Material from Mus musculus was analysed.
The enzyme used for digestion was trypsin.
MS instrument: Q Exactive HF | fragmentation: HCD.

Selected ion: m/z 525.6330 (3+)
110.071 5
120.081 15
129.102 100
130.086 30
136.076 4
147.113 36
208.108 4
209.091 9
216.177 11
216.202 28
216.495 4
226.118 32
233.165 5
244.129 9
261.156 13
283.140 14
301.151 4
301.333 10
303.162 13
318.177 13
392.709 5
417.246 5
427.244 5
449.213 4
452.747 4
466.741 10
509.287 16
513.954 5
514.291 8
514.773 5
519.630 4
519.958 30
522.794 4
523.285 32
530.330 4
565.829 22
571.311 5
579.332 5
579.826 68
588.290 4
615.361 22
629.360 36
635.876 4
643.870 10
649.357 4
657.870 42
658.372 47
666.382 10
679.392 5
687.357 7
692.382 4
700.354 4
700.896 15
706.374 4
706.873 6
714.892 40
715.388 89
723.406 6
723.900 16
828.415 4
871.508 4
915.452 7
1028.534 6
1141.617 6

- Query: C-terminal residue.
  Lysine (K)

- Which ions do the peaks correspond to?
  y1-H2O 129.102 | y1-NH3 130.086 | Imm-Y 136.076 | y1 147.113 | y2-NH3 244.129 | y2 261.156 | y3-NH3 301.151 | b4++ 303.162 | y3 318.177 | b6-NH3++ 392.709 | y4 417.246 | b3 449.213 | b7++ 466.741 | b8-NH3++ 514.773 | precursor-H2O+++ 519.630 | precursor-NH3+++ 519.958 | b8++ 523.285 | y5 530.330 | b9-NH3++ 571.311 | b9++ 579.826 | b4-NH3 588.290 | b10++ 629.360 | b11-NH3++ 649.357 | b11++ 657.870 | b11++ 13C 658.372 | b5-NH3 687.357 | y12-H2O++ 700.896 | b12-NH3++ 706.374 | b12-NH3++ 13C 706.873 | b12++ 714.892 | y8 871.508 | b7-NH3 915.452 | b8-NH3 1028.534 | b9-NH3 1141.617

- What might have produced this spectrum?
  RYERVPMILVGNK (99%)